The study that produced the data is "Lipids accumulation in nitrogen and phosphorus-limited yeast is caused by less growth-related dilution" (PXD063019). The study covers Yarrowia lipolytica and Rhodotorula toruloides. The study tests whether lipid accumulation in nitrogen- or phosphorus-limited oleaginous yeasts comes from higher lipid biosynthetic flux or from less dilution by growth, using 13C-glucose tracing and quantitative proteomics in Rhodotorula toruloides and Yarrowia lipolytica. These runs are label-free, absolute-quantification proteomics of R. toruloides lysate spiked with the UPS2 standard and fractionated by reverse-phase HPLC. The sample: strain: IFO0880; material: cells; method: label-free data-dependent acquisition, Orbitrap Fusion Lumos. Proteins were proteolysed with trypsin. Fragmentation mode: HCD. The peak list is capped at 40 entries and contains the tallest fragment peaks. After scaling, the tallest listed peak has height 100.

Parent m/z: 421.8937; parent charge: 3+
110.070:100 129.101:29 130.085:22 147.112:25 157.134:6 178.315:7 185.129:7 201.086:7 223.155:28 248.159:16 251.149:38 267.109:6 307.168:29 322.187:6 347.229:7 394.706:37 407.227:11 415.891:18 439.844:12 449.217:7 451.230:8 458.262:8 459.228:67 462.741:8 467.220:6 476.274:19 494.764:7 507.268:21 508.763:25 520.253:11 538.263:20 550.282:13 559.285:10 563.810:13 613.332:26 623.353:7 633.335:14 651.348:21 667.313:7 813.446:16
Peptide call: HLAESLHEVTK
Conf.: confident
Modifications: none
Calculated mass: 1262.6619 Da
Mass error: -2.1 ppm
Matched intensity: 94%
Backbone bonds with an ion: 10 of 10
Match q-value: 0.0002
Neutral mass: 1262.659 Da
Peak assignments:
110.070 100 imm H
129.101 29 y1-18
130.085 22 y1-17
147.112 25 y1
157.134 6 internal LA-28
178.315 7 n/a
185.129 7 internal LA
201.086 7 internal AE
223.155 28 a2
248.159 16 y2
251.149 38 b2
267.109 6 internal HE
307.168 29 y5(2+)
322.187 6 b3
347.229 7 y3
394.706 37 b7(2+)
407.227 11 y7(2+)
415.891 18 p-18(3+)
439.844 12 n/a
449.217 7 n/a
451.230 8 b4
458.262 8 y4-18
459.228 67 b8(2+)
462.741 8 y8-18(2+)
467.220 6 n/a
476.274 19 y4
494.764 7 n/a
507.268 21 y9(2+)
508.763 25 b9(2+)
520.253 11 b5-18
538.263 20 b5
550.282 13 b10-18(2+)
559.285 10 b10(2+)
563.810 13 y10(2+)
613.332 26 y5
623.353 7 a6
633.335 14 b6-18
651.348 21 b6
667.313 7 n/a
813.446 16 y7